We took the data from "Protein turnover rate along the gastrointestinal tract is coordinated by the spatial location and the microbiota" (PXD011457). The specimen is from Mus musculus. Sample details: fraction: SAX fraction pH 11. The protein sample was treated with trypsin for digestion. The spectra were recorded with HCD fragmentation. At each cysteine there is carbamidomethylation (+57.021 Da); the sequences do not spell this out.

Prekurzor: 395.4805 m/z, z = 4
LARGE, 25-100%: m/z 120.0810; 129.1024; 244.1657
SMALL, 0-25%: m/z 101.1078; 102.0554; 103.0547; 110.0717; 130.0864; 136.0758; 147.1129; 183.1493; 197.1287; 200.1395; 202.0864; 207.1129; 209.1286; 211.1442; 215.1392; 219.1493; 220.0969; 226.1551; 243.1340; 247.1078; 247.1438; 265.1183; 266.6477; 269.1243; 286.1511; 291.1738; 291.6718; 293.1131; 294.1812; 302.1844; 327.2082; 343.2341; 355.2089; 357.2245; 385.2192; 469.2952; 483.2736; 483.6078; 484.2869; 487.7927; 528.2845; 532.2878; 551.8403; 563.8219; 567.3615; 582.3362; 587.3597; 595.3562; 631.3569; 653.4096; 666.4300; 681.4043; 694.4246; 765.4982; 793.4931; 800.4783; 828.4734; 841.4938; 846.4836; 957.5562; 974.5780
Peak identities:
mz,ion
147.11,y1
294.18,y2
197.13,y3^2
974.58,y8
487.79,y8^2
551.84,y9^2
587.36,y10^2
243.13,b2
129.10,y1-H2O
130.09,y1-NH3
957.56,y8-NH3
215.14,a2
355.21,int PTR
582.34,int PTRLN
681.40,int PTRLNV
101.11,K immonium
102.06,E immonium
120.08,F immonium
136.08,Y immonium
Rank 1: IEYAKPTRLNVFK
Certainty: 99%
Modifications: none
Calculated mass: 1577.8930 Da
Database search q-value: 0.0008
Precursor neutral mass: 1577.893 Da
Apparently also in the isolation window: FVERVPLVPK (3+, m/z 395.24): y2 244.17, b2 247.14, y3 343.23, b4 532.29, b5 631.36, b7 841.49